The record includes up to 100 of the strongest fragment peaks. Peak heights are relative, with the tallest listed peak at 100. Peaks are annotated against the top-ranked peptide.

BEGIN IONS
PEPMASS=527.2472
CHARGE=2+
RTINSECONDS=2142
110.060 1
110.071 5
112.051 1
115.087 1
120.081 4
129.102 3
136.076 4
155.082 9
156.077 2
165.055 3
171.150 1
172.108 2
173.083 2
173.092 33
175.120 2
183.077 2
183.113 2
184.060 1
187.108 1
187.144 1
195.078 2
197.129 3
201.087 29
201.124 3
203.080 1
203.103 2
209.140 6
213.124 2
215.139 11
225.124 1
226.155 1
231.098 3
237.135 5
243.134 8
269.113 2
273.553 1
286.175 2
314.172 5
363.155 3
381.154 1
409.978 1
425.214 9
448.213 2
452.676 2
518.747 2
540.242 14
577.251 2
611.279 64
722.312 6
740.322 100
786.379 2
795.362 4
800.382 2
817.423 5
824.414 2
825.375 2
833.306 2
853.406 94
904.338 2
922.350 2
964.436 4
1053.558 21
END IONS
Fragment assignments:
- y2 +SY, 269.113
- y3 +R, 425.214
- y4 +D, 540.242
- y5 +A, 611.279
- y6 +E, 740.322
- y7 +I, 853.406
- b2 +AE, 201.087
- b3 +I, 314.172
- y6-18, 722.312
- y8-18, 964.436
- b2-18, 183.077
- a2, 173.092
- a3, 286.175
- EI-28 internal, 215.139
- EI-18 internal, 225.124
- EI internal, 243.134
- immonium Y, 136.076
Match: AEIEADRSY - very high, 99%
Modified residues: none; Formula: C44H68N12O18; Mass error: +2.3 ppm; Share of listed intensity explained: 75%; Taxon: Homo sapiens

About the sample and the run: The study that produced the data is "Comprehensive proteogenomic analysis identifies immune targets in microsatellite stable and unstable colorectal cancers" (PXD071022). Origin (species): Homo sapiens. Sample conditions: material: primary tumor tissue (colon); clinical group: colorectal adenocarcinoma; extract: HLA class I peptides (W6/32 immunoprecipitation). Digestion protocol: none (no protease). MS used: Orbitrap Ascend.